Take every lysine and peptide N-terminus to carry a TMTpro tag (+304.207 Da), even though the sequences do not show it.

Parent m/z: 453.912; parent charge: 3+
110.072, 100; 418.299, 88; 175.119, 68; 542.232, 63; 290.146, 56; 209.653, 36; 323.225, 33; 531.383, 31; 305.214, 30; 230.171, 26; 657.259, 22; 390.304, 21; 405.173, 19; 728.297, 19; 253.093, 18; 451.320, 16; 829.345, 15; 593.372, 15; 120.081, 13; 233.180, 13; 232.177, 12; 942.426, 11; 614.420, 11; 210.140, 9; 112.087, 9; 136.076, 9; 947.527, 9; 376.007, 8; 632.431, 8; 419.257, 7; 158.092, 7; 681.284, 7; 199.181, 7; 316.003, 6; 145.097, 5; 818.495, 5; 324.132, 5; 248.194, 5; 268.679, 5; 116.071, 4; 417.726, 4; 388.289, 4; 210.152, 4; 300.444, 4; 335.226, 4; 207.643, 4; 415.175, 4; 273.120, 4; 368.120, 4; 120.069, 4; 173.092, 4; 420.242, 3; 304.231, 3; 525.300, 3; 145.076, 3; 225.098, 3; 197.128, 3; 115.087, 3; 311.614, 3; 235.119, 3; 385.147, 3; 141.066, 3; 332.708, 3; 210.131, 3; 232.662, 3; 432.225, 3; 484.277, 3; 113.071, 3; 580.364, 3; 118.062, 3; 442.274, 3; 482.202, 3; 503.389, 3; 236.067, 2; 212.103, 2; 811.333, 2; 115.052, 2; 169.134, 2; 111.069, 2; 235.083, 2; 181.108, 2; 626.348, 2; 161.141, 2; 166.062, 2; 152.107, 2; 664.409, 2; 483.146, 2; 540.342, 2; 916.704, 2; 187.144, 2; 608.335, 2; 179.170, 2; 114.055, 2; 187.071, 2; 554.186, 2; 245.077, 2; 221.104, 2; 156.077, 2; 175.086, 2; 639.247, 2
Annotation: y1 +R (175.119); y2 +D (290.146); y3 +D (405.173); y4 +H (542.232); y5 +D (657.259); y6 +A (728.297); y7 +T (829.345); y7^2 (415.175); y8 +L (942.426); b1 +L (418.299); b2 +L (531.383); b3 +T (632.431); b5 +AD (818.495); y1-NH3 (158.092); y2-NH3 (273.120); y5-H2O (639.247); y7-H2O (811.333); b3-H2O (614.420); a1 (390.304); a2 (503.389); int. TA-CO (145.097); int. TA (173.092); int. AD (187.071); int. DH-CO (225.098); int. DH (253.093); int. ADH (324.132); int. DHD (368.120); int. DHDD (483.146); imm(H) (110.072); imm(R-NH3) (112.087); intact tag (305.214)
Sequence: LLTADHDDR (0.99)
Modifications: only the fixed ones | Molecular formula: C51[13C]7H95N15[15N]2O20 | Calculated mass: 1358.7115 Da | Explained intensity: 63% | Bond coverage: 8 of 8 | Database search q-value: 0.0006 | Source protein: Prolyl endopeptidase (PREP, P48147) | Position in protein: 635-643 | Measured neutral mass: 1358.714 Da | Order not fixed by the main ion series: none

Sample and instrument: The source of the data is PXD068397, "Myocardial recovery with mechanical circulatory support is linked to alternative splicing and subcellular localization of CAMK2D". Sample organism: Homo sapiens. Cleaved with trypsin. For these measurements the instrument was Q Exactive HF-X. Note that fragments of known charge are reported as if singly charged.